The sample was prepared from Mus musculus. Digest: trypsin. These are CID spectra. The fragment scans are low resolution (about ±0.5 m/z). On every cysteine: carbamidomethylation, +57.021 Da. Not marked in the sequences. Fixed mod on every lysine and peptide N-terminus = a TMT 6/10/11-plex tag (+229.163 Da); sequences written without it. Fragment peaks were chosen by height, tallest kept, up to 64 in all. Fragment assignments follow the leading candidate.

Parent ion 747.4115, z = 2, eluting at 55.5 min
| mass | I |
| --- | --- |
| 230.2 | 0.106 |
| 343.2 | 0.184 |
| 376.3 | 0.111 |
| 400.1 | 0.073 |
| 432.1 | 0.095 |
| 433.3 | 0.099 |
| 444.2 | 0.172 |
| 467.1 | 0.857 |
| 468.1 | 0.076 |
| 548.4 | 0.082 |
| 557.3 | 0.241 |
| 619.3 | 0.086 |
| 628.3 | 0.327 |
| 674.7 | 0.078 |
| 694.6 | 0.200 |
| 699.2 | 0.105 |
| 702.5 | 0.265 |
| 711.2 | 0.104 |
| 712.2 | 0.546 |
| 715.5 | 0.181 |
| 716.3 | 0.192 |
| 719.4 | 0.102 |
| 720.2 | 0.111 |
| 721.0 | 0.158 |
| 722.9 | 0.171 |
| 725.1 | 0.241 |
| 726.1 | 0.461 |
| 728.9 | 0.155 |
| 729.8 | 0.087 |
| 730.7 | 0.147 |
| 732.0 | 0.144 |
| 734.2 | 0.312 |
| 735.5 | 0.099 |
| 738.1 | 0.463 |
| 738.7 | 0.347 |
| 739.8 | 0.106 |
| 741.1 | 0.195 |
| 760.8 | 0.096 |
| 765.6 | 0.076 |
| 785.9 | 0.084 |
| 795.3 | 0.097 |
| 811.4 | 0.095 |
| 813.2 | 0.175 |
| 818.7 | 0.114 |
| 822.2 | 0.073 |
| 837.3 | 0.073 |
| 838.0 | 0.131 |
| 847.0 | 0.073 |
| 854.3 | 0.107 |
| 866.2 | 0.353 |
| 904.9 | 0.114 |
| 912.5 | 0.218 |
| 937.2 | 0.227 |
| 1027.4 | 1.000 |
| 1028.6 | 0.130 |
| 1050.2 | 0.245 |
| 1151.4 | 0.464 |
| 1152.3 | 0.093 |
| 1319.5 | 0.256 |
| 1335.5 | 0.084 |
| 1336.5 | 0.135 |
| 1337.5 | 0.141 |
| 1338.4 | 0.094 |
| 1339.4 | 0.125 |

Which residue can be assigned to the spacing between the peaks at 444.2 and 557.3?
The match is leucine or isoleucine (L/I): gap 113.1, residue mass 113.1.

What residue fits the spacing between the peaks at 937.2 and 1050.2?
They sit 113.0 apart, and that matches leucine or isoleucine (L/I) (residue mass 113.1).

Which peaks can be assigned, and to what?
467.1 = y(3), 866.2 = y(7), 937.2 = y(8), 1050.2 = y(9), 1151.4 = y(10), 343.2 = b(1), 444.2 = b(2), 557.3 = b(3), 628.3 = b(4), 813.2 = b(6), 912.5 = b(7), 1027.4 = b(8), 1319.5 = b(10), 795.3 = b(6)-H2O, 738.1 = precursor-H2O^2, 468.1 = y(3) 13C, 1152.3 = y(10) 13C

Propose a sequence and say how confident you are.
LTLAGQVDYER
ID confidence: 0.99

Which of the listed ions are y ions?
y3, y7, y8, y9 and y10.

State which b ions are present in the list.
b1, b2, b3, b4, b6, b7, b8 and b10.